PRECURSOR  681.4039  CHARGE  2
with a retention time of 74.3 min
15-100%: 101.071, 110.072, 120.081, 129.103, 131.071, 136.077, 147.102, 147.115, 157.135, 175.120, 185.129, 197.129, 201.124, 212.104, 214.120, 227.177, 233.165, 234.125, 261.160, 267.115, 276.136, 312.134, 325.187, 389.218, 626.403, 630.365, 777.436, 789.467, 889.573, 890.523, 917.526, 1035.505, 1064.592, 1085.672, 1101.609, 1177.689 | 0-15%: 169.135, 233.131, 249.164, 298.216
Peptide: IAIFQYPQLLR - very high
Elemental formula: C66H104N16O15
Error: +4.8 ppm
Intensity explained: 52%
Backbone bonds with an ion: 6 of 10
Protein: Methionine--tRNA ligase, mitochondrial (MSM1, P22438)
Taxon: Saccharomyces cerevisiae
Stretches of unproven order: I1-A2, P7-L10
What each peak is: 101.071: Q immonium, 120.081: F immonium, 136.077: Y immonium, 157.135: a2, 175.120: y1, 185.129: b2, 227.177: internal-LL, 233.165: internal-IF-CO, 261.160: internal-IF, 276.136: internal-FQ, 298.216: b3, 389.218: internal-IFQ, 626.403: y5, 789.467: y6, 917.526: y7, 1064.592: y8, 1177.689: y9

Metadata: Derived from Saccharomyces cerevisiae. The protease here was trypsin. Method used for fragmentation: HCD.